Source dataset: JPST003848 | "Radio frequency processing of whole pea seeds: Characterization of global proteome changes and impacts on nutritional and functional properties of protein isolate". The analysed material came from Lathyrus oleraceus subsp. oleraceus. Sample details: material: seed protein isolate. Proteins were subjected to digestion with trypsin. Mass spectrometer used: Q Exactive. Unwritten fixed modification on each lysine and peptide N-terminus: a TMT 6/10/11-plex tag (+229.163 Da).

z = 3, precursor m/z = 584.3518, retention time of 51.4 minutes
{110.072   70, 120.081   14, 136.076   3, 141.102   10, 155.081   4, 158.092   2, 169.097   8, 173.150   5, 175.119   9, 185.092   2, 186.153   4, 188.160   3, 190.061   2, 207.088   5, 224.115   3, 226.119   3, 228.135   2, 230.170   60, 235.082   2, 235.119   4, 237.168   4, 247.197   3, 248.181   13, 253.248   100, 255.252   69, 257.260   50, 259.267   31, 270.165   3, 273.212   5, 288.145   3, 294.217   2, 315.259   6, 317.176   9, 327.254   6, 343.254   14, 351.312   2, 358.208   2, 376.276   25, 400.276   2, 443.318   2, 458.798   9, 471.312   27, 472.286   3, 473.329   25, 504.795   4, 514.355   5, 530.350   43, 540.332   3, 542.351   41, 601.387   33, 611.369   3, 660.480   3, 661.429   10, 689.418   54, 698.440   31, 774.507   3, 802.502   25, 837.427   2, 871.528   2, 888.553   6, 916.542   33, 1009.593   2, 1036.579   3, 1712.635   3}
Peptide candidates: {"LQAFLNHPAGPK": "high"}
Elemental formula: C76[13C]8H133N19[15N]2O19 | Mass error: +2.3 ppm | Matched intensity: 59% | Backbone bonds with an ion: 11 of 11 | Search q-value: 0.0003 | Protein match: Mitochondrial pyruvate carrier (KIW84_014820, A0A9D5BP28) | Location: 6-17 | Organism: Pisum sativum | Measured neutral mass: 1750.034 Da
Peak identities:
110.072,imm H
230.170,cleaved tag
689.418,b4
530.350,y3
542.351,b3
601.387,y4
916.542,b6
698.440,y5
471.312,b2
802.502,b5
376.276,y1
473.329,y2
120.081,imm F
343.254,b1
141.102,int. PA-CO
169.097,int. PA
888.553,a6
315.259,a1
514.355,a3
235.119,int. HP
155.081,int. GP
237.168,y2 2+
774.507,a5
226.119,int. PAG
1036.579,b7-NH3
228.135,int. LN
443.318,a2